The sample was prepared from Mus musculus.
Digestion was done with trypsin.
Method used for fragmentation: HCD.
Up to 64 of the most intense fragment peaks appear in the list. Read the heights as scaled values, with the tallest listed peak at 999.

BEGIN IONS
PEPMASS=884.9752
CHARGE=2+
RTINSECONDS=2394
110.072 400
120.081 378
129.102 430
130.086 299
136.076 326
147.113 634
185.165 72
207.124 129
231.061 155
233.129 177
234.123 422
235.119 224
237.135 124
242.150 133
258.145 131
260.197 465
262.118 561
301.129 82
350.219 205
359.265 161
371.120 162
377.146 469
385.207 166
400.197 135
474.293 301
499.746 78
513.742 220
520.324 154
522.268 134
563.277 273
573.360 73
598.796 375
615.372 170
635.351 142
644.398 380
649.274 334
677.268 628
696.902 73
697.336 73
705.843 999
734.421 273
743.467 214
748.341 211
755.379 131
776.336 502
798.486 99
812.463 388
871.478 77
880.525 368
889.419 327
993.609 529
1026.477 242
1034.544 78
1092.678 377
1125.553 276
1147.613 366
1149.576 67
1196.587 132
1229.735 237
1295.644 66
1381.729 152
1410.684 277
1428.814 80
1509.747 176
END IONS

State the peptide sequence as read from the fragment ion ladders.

Precursor neutral mass is 1767.936 Da (m/z 884.9752, charge state 2+).

For the y series, read from the C-terminus and start from water plus a proton (19.018):
y1 147.113: +128.095 = K
y2 260.197: +113.084 = L/I
y3 359.265: +99.068 = V
y4 474.293: +115.028 = D
y5 573.360: +99.067 = V
y6 644.398: +71.038 = A
y7 743.467: +99.069 = V
y8 880.525: +137.058 = H
y9 993.609: +113.084 = L/I
y10 1092.678: +99.069 = V
y11 1229.735: +137.057 = H
What is left from the last y ion to MH+: 539.21 = residues left unassigned

b series read N-terminus first; origin at a proton (1.007):
b2 262.118: +261.111 = a gap that could be F + N
b3 377.146: +115.028 = D
b5 677.268: +300.122 = a gap that could be H + Y, or N + W
b6 776.336: +99.068 = V
b7 889.419: +113.083 = L/I
b8 1026.477: +137.058 = H
b9 1125.553: +99.076 = V
b10 1196.587: +71.034 = A
b11 1295.644: +99.057 = V
b12 1410.684: +115.040 = D
b13 1509.747: +99.063 = V
From the final b ion to the whole peptide (MH+ minus water): 241.19 = a gap that could be K + L/I

Across the two ladders, b 377.146 to the complement of y 1229.735: 163.07 = Y

These steps get as far as [261.111]DYHVLHVAVDVLK, leaving the gaps open. I and L are not distinguished.

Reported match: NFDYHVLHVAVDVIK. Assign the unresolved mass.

261.111 Da is NF, whose residues add up to 261.111.
Calculated mass 1767.931 Da; observed 1767.936 Da.

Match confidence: secure
Assignments: y1 = 147.113 | y2 = 260.197 | y3 = 359.265 | y4 = 474.293 | y5 = 573.360 | y6 = 644.398 | y7 = 743.467 | y8 = 880.525 | y9 = 993.609 | y10 = 1092.678 | y11 = 1229.735 | y11++ = 615.372 | y12++ = 696.902 | b2 = 262.118 | b3 = 377.146 | b5 = 677.268 | b6 = 776.336 | b7 = 889.419 | b8 = 1026.477 | b8++ = 513.742 | b9 = 1125.553 | b9++ = 563.277 | b10 = 1196.587 | b10++ = 598.796 | b11 = 1295.644 | b12 = 1410.684 | b12++ = 705.843 | b13 = 1509.747 | b13++ = 755.379 | y1-H2O = 129.102 | y1-NH3 = 130.086 | b12-NH3++ = 697.336 | a2 = 234.123 | a5 = 649.274 | a6 = 748.341 | int(HV) = 237.135 | int(YH) = 301.129 | int(HVL) = 350.219 | int(VAVD) = 385.207 | int(YHV) = 400.197 | immonium H = 110.072 | immonium F = 120.081 | immonium Y = 136.076